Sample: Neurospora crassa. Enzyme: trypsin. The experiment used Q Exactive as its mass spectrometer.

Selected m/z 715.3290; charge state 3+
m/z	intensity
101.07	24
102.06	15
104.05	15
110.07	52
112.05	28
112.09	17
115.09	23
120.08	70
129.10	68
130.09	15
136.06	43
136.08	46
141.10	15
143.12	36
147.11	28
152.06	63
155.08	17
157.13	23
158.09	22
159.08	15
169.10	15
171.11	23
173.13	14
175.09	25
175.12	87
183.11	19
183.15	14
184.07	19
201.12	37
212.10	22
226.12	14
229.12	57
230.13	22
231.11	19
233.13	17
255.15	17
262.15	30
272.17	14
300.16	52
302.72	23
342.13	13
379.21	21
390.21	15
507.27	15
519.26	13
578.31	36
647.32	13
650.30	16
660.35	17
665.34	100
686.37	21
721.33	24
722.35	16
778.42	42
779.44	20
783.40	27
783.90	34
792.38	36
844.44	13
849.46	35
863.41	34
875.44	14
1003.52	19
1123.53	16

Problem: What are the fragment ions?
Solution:
175.12 → y1
390.21 → y3
519.26 → y4
650.30 → y5
721.33 → y6
792.38 → y7
863.41 → y8
1123.53 → y10
158.09 → y1-NH3
169.10 → b2-H3PO4
101.07 → imm Q
102.06 → imm E
104.05 → imm M
112.09 → imm R-NH3
136.08 → imm Y

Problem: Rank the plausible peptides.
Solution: VS[Phospho]LDLNKGNPYAAAMESQR 85%

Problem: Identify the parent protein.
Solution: non-specific serine/threonine protein kinase (stk-38, Q7SBC1), residues 494 to 512.

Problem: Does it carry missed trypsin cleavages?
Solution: Number missed: 1, directly after K7.

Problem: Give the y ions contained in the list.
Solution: y1, y3, y4, y5, y6, y7, y8 and y10.

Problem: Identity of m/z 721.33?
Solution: The ion observed at m/z 721.33 is y6. It represents the last 6 residues (AMESQR), charge 1+.